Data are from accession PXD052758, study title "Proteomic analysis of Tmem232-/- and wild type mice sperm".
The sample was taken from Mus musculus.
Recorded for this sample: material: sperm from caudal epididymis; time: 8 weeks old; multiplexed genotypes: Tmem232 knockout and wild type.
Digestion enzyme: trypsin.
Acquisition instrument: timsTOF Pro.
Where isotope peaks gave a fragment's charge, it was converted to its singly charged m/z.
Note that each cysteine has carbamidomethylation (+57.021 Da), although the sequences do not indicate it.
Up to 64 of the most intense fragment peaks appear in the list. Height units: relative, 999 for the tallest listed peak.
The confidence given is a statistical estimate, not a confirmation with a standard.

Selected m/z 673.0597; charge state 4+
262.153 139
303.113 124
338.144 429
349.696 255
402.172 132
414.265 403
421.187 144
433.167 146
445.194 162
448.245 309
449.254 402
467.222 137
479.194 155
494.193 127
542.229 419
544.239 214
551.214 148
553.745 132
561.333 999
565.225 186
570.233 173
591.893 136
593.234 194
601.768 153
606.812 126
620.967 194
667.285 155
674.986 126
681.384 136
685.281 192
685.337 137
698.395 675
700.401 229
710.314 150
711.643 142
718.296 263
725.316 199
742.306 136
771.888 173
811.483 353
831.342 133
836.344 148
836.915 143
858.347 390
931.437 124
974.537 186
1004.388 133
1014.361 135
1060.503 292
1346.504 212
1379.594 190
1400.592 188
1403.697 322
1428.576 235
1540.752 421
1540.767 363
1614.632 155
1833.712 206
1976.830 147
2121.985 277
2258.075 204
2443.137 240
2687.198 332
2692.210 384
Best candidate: TMEAHPYSTMHNSNNYLHLSVSR, almost certain, 99%
PTMs: none
Formula: C114H173N35O37S2
Matched intensity: 38%
Bonds covered: 12 of 22
Source protein: Complement C3 (C3, P01027)
Protein positions: 440-462
Protein's organism: Mus musculus
Measured neutral mass: 2688.210 Da
Order not fixed by the main ion series: T1-A4, Y7-M10, S13-N15, S20-V21, S22-R23
Fragment ions:
y2 262.153
internal EAH 338.144
y6^2+ 349.696
b4 433.167
y4 448.245
y5 561.333
b5 570.233
b6 667.285
y17^3+ 674.986
y6 698.395
b18^3+ 710.314
y7 811.483
b15^2+ 858.347
y8 974.537
y18^2+ 1060.503
b12 1400.592
y12 1403.697
y13 1540.767